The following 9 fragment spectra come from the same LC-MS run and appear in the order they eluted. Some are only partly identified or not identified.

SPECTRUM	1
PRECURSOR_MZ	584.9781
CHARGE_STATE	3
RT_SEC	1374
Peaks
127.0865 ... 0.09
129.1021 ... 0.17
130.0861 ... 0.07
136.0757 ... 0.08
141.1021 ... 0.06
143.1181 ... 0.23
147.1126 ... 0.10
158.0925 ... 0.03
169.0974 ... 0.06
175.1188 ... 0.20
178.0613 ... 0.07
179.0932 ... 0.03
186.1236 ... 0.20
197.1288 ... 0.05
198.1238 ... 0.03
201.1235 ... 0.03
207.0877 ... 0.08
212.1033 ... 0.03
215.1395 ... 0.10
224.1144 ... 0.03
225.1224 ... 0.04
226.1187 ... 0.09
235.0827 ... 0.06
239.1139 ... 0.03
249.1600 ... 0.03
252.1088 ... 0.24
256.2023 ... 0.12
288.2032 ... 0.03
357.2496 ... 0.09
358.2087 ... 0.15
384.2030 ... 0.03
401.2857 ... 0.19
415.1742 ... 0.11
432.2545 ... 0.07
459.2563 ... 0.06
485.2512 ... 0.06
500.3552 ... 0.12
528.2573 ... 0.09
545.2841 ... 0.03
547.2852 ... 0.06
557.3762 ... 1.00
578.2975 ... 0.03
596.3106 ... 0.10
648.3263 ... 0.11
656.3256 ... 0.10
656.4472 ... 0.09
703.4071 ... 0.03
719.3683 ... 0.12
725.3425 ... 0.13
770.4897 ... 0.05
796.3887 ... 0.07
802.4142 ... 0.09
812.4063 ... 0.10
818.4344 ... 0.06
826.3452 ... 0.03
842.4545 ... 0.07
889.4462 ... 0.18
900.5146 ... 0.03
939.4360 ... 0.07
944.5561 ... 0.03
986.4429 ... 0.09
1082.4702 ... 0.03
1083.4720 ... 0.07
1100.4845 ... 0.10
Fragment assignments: 129.1021 [y1-18]; 130.0861 [y1-17]; 136.0757 [Y immonium]; 147.1126 [y1]; 224.1144 [a2]; 252.1088 [b2]; 358.2087 [y3]; 384.2030 [internal-FVH]; 415.1742 [b3]; 459.2563 [y4]; 485.2512 [internal-FVHT]; 528.2573 [b4]; 578.2975 [y5-18]; 596.3106 [y5]; 656.3256 [b5]; 812.4063 [b7]; 842.4545 [y7]
Possible sequences:
  [+57.0215]-GHYLQVGVFVHTPNK: 55%
  GH[+57.0215]YLQVGVFVHTPNK: 20%
Localization is not certain.

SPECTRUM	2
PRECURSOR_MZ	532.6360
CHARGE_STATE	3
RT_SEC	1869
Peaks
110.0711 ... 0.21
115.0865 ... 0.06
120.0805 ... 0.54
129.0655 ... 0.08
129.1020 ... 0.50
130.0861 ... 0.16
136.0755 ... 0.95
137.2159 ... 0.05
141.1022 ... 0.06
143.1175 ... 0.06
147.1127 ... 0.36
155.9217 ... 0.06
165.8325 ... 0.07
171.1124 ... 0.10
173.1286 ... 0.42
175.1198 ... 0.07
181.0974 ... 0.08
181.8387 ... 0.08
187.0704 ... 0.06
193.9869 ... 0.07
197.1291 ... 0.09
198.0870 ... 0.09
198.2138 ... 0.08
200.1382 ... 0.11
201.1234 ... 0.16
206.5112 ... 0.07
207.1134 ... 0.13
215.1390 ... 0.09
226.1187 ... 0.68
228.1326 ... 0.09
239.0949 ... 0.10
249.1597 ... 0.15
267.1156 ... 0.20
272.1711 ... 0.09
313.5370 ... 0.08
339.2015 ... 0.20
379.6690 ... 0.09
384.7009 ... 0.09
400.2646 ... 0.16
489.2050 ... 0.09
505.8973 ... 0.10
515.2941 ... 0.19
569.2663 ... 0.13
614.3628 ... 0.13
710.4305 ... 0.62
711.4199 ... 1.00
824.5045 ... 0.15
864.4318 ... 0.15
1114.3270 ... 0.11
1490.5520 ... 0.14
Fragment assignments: 136.0755 [Y immonium]; 143.1175 [a2]; 171.1124 [b2]; 175.1198 [y1]; 272.1711 [y2]; 339.2015 [internal-PQI]; 400.2646 [y3]; 515.2941 [y4]; 614.3628 [y5]; 711.4199 [y6]; 824.5045 [y7]
Possible sequences:
  LGVNYPQIPVN[+0.9840]KPR: 99%
PTMs: deamidation on N11 | Formula: C73H118N20O20 | Precursor error: +1.9 ppm | Explained intensity: 32% | Backbone bonds with an ion: 8 of 13

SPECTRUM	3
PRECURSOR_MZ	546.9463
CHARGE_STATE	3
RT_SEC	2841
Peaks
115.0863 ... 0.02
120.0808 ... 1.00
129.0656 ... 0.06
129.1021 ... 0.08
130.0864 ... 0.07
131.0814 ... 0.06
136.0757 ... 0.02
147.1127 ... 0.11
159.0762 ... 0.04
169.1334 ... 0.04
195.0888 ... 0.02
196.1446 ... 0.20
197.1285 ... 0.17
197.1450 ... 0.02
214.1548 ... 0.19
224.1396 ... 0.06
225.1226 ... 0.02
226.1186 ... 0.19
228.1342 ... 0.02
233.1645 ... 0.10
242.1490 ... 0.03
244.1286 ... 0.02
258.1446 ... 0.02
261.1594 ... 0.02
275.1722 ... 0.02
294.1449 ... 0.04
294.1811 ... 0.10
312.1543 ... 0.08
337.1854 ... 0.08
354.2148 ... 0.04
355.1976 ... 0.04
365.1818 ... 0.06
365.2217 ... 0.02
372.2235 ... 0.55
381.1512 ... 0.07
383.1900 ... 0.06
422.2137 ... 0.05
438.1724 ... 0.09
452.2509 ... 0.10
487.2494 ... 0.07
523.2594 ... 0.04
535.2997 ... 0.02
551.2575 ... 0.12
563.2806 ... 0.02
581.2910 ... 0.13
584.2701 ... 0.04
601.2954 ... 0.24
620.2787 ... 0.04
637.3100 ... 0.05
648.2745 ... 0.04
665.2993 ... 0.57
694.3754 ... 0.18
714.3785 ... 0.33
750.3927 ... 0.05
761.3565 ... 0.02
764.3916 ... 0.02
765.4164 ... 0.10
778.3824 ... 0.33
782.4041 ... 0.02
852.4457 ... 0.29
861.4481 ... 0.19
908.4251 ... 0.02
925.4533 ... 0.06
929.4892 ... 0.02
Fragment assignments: 120.0808 [F immonium]; 129.1021 [y1-18]; 130.0864 [y1-17]; 147.1127 [y1]; 195.0888 [internal-HG]; 226.1186 [internal-PQ]; 228.1342 [internal-LN]; 233.1645 [internal-IF-28]; 244.1286 [y4^2]; 258.1446 [y2-17]; 261.1594 [internal-IF]; 275.1722 [y2]; 354.2148 [y3-18]; 355.1976 [y3-17]; 372.2235 [y3]; 381.1512 [b3]; 422.2137 [internal-HGLN]; 438.1724 [b4]; 487.2494 [y4]; 523.2594 [a5]; 551.2575 [b5]; 584.2701 [y5-17]; 601.2954 [y5]; 648.2745 [b6-17]; 665.2993 [b6]; 714.3785 [y6]; 750.3927 [a7]; 761.3565 [b7-17]; 778.3824 [b7]; 861.4481 [y7]; 908.4251 [b8-17]; 925.4533 [b8]
Possible sequences:
  [+57.0215]-GEHGLNIFINDPQK: 45%
  GEH[+57.0215]GLNIFINDPQK: 20%
  GE[+57.0215]HGLNIFINDPQK: 5%
Localization is not certain.

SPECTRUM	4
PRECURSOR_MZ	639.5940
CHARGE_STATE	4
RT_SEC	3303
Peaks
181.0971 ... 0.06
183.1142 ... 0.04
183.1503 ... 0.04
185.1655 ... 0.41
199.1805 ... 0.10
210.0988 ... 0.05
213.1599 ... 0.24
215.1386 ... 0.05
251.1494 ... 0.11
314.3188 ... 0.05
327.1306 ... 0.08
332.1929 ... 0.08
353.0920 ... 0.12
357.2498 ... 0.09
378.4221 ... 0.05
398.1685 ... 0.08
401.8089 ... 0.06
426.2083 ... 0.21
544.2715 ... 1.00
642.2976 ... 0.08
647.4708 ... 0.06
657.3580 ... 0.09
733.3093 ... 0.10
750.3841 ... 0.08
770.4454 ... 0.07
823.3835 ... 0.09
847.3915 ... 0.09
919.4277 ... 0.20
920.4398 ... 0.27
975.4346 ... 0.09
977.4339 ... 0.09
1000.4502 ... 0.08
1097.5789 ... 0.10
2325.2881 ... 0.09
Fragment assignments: 185.1655 [a2]; 213.1599 [b2]; 327.1306 [internal-PDN]; 332.1929 [y3]; 398.1685 [internal-PDNA]; 544.2715 [y5]; 657.3580 [y6]; 770.4454 [y7]; 1097.5789 [b9]
Possible sequences:
  VLVERLEEEN[+0.9840]KTSSGIIIPDNAK: 90%
PTMs: deamidation on N10 | Formula: C110H187N29O40 | Precursor error: -0.8 ppm | Explained intensity: 48% | Backbone bonds with an ion: 6 of 22

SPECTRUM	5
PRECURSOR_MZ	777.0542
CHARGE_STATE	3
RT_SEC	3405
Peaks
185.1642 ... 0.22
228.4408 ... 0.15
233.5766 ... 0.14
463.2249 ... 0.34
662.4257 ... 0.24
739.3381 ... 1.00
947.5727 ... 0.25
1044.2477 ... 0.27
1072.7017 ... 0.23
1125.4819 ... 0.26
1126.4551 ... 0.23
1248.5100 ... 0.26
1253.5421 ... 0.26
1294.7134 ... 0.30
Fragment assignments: 463.2249 [y5]; 662.4257 [b6]; 739.3381 [y7]; 947.5727 [b9]; 1125.4819 [y11]; 1253.5421 [y12]
Possible sequences:
  KGHLILGEVEQDN[+0.9840]GVFESSGGR: 80%

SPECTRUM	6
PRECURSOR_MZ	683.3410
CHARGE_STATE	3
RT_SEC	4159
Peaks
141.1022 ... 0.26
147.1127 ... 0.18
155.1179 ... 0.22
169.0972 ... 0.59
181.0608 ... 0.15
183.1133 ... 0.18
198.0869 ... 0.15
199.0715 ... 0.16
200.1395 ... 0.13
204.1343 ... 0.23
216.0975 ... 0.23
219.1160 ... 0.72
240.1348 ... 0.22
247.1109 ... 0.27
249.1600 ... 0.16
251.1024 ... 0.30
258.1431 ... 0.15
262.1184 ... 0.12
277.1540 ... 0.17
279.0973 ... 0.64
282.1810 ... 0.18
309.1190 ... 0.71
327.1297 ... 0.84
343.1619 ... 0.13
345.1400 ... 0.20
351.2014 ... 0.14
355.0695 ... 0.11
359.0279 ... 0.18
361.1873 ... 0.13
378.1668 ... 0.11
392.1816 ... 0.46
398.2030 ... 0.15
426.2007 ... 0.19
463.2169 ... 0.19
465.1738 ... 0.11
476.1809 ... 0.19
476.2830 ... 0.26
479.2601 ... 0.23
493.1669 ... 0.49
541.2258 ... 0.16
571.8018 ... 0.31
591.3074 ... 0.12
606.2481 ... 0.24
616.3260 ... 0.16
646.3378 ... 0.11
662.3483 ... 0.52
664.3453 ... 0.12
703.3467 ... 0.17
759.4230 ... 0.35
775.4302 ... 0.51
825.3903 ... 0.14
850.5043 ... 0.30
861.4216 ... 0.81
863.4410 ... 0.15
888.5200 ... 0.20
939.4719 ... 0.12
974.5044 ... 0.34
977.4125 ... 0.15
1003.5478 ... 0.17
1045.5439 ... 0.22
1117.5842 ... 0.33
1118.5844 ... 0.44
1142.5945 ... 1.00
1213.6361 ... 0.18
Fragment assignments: nothing assigned
Possible sequences: unassigned

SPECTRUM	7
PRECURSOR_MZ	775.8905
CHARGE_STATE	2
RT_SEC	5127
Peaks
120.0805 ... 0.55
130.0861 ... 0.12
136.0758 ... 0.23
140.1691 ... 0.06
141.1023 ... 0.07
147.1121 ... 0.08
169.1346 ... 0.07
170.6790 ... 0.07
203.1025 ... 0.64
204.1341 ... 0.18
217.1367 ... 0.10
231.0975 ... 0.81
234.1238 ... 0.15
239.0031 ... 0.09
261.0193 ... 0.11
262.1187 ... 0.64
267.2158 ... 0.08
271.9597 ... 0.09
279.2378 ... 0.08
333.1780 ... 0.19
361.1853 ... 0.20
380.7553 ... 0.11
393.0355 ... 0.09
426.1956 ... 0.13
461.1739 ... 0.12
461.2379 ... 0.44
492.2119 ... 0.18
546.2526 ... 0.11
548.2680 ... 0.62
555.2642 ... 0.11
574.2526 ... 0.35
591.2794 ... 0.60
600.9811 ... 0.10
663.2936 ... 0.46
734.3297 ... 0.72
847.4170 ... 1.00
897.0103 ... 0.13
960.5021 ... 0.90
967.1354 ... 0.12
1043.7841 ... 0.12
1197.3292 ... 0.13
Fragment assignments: 120.0805 [F immonium]; 130.0861 [y1-17]; 147.1121 [y1]; 203.1025 [a2]; 231.0975 [b2]; 234.1238 [internal-FN-28]; 262.1187 [internal-FN]; 333.1780 [y2]; 361.1853 [internal-FNV]; 461.2379 [y4]; 492.2119 [b4]; 548.2680 [y5]; 574.2526 [b5-17]; 591.2794 [b5]; 663.2936 [y6]; 734.3297 [y7]; 847.4170 [y8]; 960.5021 [y9]
Possible sequences:
  TEFNVILADSGAE[+57.0215]K: 70%

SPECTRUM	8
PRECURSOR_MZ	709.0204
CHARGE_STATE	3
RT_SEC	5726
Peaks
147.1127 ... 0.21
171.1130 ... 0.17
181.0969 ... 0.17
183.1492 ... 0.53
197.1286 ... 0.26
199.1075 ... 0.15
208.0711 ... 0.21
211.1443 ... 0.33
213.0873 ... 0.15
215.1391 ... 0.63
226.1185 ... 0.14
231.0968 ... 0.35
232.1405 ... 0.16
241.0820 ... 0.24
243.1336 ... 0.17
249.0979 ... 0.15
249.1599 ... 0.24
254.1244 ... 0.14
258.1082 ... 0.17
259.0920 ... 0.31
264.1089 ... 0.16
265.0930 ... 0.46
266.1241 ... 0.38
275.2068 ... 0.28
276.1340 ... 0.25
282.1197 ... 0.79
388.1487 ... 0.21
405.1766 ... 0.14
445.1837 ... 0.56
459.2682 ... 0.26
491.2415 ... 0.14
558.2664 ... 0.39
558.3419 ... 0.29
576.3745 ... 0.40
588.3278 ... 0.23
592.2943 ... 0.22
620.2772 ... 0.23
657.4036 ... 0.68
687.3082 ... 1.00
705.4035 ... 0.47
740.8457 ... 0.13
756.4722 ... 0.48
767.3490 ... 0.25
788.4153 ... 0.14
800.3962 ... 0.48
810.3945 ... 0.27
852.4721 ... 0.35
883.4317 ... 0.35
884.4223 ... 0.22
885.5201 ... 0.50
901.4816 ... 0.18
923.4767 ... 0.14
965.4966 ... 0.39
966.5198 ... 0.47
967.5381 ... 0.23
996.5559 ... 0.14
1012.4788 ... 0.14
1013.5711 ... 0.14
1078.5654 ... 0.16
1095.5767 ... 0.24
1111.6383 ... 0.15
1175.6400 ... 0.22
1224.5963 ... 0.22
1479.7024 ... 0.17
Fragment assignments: 147.1127 [y1]; 254.1244 [a2]; 264.1089 [b2-18]; 275.2068 [y2]; 282.1197 [b2]; 445.1837 [b3]; 558.2664 [b4]; 576.3745 [y5]; 687.3082 [b5]; 705.4035 [y6]; 800.3962 [b6]; 852.4721 [y7]; 883.4317 [b7-18]; 966.5198 [y8]; 1012.4788 [b8-18]; 1095.5767 [y9]; 1224.5963 [y10]
Possible sequences:
  [+57.0215]-SHYIELTEENFESTIKK: 65%
  SH[+57.0215]YIELTEENFESTIKK: 10%
Localization is not certain.

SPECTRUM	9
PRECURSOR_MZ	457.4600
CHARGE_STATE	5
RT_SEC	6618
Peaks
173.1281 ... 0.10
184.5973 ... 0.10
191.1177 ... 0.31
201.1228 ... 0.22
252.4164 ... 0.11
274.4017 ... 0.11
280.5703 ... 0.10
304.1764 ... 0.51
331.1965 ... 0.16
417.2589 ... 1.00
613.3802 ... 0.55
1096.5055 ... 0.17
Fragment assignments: 173.1281 [internal-VT-28]; 201.1228 [internal-VT]; 304.1764 [b2]; 417.2589 [b3]; 613.3802 [b5]
Possible sequences:
  FRIPVTPGDRLEYHLEVLK via the M+1 peak: 45%

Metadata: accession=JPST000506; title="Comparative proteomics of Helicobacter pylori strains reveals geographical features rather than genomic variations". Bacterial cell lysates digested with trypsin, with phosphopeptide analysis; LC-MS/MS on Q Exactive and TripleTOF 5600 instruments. Recorded for this sample: organism: Helicobacter pylori. Enzyme: trypsin.